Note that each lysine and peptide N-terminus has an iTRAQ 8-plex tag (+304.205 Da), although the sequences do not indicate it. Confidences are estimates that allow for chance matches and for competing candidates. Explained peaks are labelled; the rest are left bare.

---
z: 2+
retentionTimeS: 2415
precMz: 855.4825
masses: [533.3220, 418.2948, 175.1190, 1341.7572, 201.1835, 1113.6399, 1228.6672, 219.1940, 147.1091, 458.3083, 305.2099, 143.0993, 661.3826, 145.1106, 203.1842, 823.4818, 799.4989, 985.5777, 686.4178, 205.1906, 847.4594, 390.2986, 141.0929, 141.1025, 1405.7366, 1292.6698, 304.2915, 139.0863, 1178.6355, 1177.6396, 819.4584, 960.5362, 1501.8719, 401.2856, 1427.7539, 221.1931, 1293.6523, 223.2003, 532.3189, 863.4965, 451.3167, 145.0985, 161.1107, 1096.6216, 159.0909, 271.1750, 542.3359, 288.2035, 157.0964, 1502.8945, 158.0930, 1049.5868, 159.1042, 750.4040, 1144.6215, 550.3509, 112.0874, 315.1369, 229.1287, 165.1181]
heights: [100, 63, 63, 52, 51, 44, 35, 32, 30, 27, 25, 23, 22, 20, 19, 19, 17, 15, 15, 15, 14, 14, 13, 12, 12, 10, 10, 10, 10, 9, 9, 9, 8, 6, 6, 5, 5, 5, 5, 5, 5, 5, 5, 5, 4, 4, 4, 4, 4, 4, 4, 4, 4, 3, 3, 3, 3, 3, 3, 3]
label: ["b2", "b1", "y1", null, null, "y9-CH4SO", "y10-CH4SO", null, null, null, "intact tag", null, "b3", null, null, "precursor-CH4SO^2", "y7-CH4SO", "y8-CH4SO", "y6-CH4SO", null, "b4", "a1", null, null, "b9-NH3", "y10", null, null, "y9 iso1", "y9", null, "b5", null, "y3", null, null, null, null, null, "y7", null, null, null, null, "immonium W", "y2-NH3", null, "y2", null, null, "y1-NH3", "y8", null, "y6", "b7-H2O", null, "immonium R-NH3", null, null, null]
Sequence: LDQWLTTM[+15.9949]LLR 99%
PTMs: oxidation on M8
Chemical formula: C70[13C]7H128N19[15N]O21S
Theoretical neutral mass: 1708.9489 Da
Precursor error: +0.9 ppm
Bond coverage: 8 of 10
Stretches of unproven order: T6-M8

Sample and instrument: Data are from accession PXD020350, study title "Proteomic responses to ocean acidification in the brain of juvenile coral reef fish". The biological source of the sample is Acanthochromis polyacanthus. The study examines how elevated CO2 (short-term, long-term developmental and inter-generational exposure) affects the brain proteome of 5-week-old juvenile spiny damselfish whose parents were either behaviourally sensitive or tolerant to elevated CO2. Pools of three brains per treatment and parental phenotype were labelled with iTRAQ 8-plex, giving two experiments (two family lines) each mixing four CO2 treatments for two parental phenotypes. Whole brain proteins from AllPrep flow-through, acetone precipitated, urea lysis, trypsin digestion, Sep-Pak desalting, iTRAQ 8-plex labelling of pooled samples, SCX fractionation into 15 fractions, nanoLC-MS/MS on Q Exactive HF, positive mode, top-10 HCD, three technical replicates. Recorded for this sample: material: whole brain; time: juvenile, 5 weeks old; extract: protein, tryptic peptides, SCX fractionated; mixed channels: control and elevated CO2 (short-term, long-term, inter-generational) for sensitive and tolerant parental phenotypes. The peptides come from proteins digested with trypsin. Mass spectrometer: Q Exactive HF.